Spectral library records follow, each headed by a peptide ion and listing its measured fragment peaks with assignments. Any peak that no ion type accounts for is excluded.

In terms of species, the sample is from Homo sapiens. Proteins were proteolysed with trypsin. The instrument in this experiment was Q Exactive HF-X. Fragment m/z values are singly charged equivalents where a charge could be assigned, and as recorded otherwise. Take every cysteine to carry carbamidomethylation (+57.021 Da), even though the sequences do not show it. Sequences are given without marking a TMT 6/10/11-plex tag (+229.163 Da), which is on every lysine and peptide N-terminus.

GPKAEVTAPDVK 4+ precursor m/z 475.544
-----
1212.737 [13] (b8)
1184.742 [11] (a8)
1141.700 [55] (b7)
1123.688 [52] (b7-H2O)
1113.704 [13] (a7)
1040.652 [44] (b6)
1012.657 [18] (a6)
941.583 [100] (b5)
913.587 [19] (a5)
812.542 [27] (b4)
741.502 [15] (b3)
687.424 [45] (y4)
590.372 [43] (y3)
376.276 [63] (y1)
230.170 [63] (tag ion)
-----
Match probability: 99%

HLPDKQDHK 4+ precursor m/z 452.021
-----
1325.758 [19] (y7)
1292.742 [10] (b7)
1113.680 [8] (y5)
1049.649 [8] (b5)
813.431 [8] (PDKQD internal)
692.392 [6] (b4)
513.336 [32] (y2)
480.313 [22] (b2)
376.275 [56] (y1)
367.229 [59] (b1)
339.234 [12] (a1)
230.170 [100] (tag ion)
184.118 [6] (b1^2)
110.071 [40] (immonium H)
-----
Match probability: 99%

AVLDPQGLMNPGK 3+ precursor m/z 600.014
-----
910.518 [46] (b7)
853.498 [11] (b6)
775.433 [7] (y5)
644.393 [17] (y4)
628.387 [100] (b4)
530.350 [85] (y3)
513.360 [13] (b3)
433.297 [22] (y2)
400.276 [15] (b2)
376.275 [58] (y1)
301.207 [9] (b1)
283.141 [12] (PQG internal)
230.170 [54] (tag ion)
226.119 [26] (PQ internal)
104.053 [8] (immonium M)
-----
Match probability: 99%

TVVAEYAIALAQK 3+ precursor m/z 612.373
-----
963.535 [76] (b7)
892.498 [56] (b6)
759.493 [15] (y5)
729.434 [100] (b5)
688.456 [20] (y4)
600.391 [19] (b4)
575.371 [49] (y3)
529.354 [13] (b3)
504.334 [40] (y2)
487.308 [13] (y2-NH3)
430.286 [21] (b2)
402.291 [11] (a2)
376.275 [67] (y1)
230.170 [74] (tag ion)
136.076 [80] (immonium Y)
102.055 [11] (immonium E)
-----
Match probability: 99%

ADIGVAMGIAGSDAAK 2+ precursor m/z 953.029
-----
1905.052 [100] (prec)
1489.823 [6] (y14)
1387.709 [11] (b13)
1376.739 [11] (y13)
1220.651 [16] (y11)
1149.614 [11] (y10)
1128.628 [7] (b10)
1057.590 [13] (b9)
1018.573 [18] (y9)
944.508 [20] (b8)
887.486 [12] (b7)
848.468 [21] (y7)
777.430 [16] (y6)
756.445 [28] (b6)
685.408 [32] (b5)
657.414 [14] (a5)
586.340 [31] (b4)
529.318 [14] (b3)
518.350 [39] (y3)
447.313 [13] (y2)
416.234 [70] (b2)
376.275 [34] (y1)
301.207 [11] (b1)
273.212 [9] (a1)
230.170 [60] (tag ion)
-----
Match probability: 99%